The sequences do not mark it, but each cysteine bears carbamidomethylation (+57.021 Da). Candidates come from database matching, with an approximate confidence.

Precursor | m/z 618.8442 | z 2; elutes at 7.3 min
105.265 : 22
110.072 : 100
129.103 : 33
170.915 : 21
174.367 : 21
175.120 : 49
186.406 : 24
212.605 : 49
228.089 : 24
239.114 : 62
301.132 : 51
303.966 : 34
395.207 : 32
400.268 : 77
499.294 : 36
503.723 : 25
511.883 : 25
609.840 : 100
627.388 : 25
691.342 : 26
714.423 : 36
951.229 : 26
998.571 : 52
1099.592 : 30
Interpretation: HTGVQSKPINR
Match probability: 99%
Modifications: none
Monoisotopic mass: 1235.6735 Da
Mass error: +0.3 ppm
Intensity explained: 50%
Cleavages seen: 6 of 10
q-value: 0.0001
Measured neutral mass: 1235.674 Da
Order taken from the database: H1-T2, G3-V4, P8-N10
Matched peaks:
175.120	y1
499.294	y4
627.388	y5
714.423	y6
998.571	y9
239.114	b2
395.207	b4
609.840	prec-H2O++
110.072	Imm-H

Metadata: The sample was obtained from Mus musculus. Digestion enzyme: trypsin. The spectra come from Q Exactive HF, and fragmentation was by HCD.